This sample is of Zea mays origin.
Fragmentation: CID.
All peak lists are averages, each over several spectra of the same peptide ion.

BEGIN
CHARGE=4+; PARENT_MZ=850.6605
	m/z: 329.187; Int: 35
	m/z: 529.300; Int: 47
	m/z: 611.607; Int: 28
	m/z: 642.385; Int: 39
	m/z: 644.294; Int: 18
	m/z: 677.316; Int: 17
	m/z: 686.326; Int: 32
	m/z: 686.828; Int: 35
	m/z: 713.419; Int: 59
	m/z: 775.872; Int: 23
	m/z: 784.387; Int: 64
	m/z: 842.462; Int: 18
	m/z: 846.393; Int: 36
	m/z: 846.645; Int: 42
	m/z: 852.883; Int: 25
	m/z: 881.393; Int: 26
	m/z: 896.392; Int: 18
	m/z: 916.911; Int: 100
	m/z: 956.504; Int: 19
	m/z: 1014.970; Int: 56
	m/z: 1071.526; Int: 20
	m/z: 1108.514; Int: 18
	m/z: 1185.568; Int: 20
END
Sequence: FRPSSSHDTTVTTTN(+0.98)AGAPVWNDNEALTVGPR
Assignment confidence: fairly confident
Lower-ranked matches: none in contention
Modified residues: deamidation on N15; Formula: C145H223N43O52; Monoisotopic mass: 3398.6127 Da; Explained intensity: 95%; Bond coverage: 12 of 31; Source protein: Catalase isozyme 3 (CAT3, P18123); Species: Zea mays; Residues whose order the peaks leave open: F1-A16, P19-V20, T28-V29, G30-R32
Identified fragments:
916.911 → b18²⁺
784.387 → y14²⁺
713.419 → y7
1014.970 → b20²⁺
529.300 → y5
846.645 → precursor-NH3⁴⁺+i
642.385 → y6
846.393 → precursor-NH3⁴⁺
329.187 → y3
686.828 → y12²⁺+i
686.326 → y12²⁺
611.607 → b18³⁺
881.393 → b17²⁺
852.883 → b16²⁺
775.872 → y14-NH3²⁺
1185.568 → y11
1071.526 → y10
956.504 → y9
842.462 → y8
896.392 → b25³⁺
677.316 → y12-H2O²⁺